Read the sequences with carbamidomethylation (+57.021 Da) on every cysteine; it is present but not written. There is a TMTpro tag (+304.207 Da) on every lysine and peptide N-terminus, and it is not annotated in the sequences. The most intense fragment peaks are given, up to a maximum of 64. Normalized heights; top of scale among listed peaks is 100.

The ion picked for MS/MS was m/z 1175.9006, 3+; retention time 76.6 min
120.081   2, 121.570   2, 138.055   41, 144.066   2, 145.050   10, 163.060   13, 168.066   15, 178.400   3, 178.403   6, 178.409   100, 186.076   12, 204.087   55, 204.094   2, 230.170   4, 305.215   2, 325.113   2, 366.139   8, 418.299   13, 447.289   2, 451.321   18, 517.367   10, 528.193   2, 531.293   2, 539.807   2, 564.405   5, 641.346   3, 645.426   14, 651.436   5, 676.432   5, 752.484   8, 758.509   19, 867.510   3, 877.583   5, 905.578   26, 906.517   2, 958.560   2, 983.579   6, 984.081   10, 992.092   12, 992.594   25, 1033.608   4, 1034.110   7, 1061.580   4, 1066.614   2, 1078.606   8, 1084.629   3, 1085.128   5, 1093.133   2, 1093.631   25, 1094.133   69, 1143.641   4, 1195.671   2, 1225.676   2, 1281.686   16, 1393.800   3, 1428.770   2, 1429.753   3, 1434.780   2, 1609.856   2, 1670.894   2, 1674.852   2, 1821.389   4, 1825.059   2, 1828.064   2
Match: LVQLFPNDTSLK carrying about 1541 Da of N-glycan of unsettled composition, taking the precursor as the M+2 isotope peak (90%)
Observed mass: 3524.680 Da
Matched peaks:
m/z 204.09: HexNAc oxonium
m/z 138.06: HexNAc fragment oxonium
m/z 905.58: b5
m/z 1093.63: Y1^2
m/z 992.59: Y0^2 iso1
m/z 758.51: b4
m/z 451.32: y1
m/z 168.07: HexNAc-2H2O oxonium
m/z 645.43: b3
m/z 418.30: b1
m/z 186.08: HexNAc-H2O oxonium
m/z 992.09: Y0^2
m/z 517.37: b2
m/z 752.48: y4
m/z 366.14: HexHexNAc oxonium
m/z 1078.61: y7
m/z 651.44: y3
m/z 564.41: y2
m/z 877.58: a5
m/z 1061.58: y7-NH3
m/z 867.51: y5
m/z 531.29: y7-NH3^2
m/z 528.19: Hex2HexNAc oxonium
m/z 1225.68: y8
m/z 539.81: y7^2
m/z 144.07: HexNAc fragment oxonium
m/z 305.22: cleaved tag
m/z 120.08: Imm-F

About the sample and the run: The sample is from Homo sapiens. Conditions of this sample: strain: HCT116; material: cell lysate; extract: soluble fraction after 48-58 °C heat gradient; multiplexed treatments: water control, O-acetyl-ADP-ribose, ADP-ribose, nicotinamide, NAD, AMP (1 mM each). The digestion used trypsin. Instrument used: Orbitrap Fusion Lumos. Fragmentation used: HCD.